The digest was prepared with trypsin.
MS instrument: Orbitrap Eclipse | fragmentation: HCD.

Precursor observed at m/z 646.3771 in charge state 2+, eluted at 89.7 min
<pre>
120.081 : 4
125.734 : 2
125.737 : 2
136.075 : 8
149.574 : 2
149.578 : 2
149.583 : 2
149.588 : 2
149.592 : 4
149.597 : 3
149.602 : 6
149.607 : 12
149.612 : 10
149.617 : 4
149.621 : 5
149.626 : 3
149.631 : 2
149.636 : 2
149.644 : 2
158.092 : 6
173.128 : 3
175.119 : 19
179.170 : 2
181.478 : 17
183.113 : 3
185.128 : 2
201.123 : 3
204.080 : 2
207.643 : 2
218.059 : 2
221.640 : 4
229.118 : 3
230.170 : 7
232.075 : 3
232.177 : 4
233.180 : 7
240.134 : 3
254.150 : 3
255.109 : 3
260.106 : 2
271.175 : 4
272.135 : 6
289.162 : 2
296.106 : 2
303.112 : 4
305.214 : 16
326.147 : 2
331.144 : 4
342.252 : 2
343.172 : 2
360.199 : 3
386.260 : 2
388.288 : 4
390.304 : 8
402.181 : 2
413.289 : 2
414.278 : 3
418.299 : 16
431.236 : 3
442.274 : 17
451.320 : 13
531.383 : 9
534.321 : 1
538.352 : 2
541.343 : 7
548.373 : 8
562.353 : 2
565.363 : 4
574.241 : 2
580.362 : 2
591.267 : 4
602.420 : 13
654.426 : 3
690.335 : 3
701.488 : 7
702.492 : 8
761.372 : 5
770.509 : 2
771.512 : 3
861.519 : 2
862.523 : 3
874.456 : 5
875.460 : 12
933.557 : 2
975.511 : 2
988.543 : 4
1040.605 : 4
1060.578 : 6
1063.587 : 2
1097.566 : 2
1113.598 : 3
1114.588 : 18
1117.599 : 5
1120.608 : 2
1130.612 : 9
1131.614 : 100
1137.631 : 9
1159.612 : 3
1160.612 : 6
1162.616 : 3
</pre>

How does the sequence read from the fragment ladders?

Precursor at m/z 646.3771 and 2+, hence neutral mass 1290.740 Da.

Reading the y ions from the C-terminus, with water plus a proton (19.018) as the start:
y1 175.119: +156.101 = R
y2 289.162: +114.043 = N
y3 360.199: +71.037 = A
y4 431.236: +71.037 = A
y5 591.267: +160.031 = C(+57.02)
y6 690.335: +99.068 = V
y7 761.372: +71.037 = A
y8 874.456: +113.084 = L/I
Final y -> MH+: 417.29 = L/I with the terminal +304.21

In the b series, reading runs from the N-terminus and begins at a proton (1.007):
b1 418.299: +417.292 = L/I with the terminal +304.21
b2 531.383: +113.084 = L/I
b3 602.420: +71.037 = A
b4 701.488: +99.068 = V
b5 861.519: +160.031 = C(+57.02)

Match = (tmtpro)-LLAVC(cam)AANR, mass (calc.) = 1290.740 Da. The masses do not tell L from I, so that choice is not read from the ladders.

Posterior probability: 0.99
Peak assignments: y1 = 175.119, y2 = 289.162, y3 = 360.199, y4 = 431.236, y5 = 591.267, y6 = 690.335, y7 = 761.372, y8 = 874.456, b1 = 418.299, b2 = 531.383, b3 = 602.420, b4 = 701.488, b5 = 861.519, y1-NH3 = 158.092, y2-NH3 = 272.135, y3-NH3 = 343.172, y5-NH3 = 574.241, a1 = 390.304, tag ion = 305.214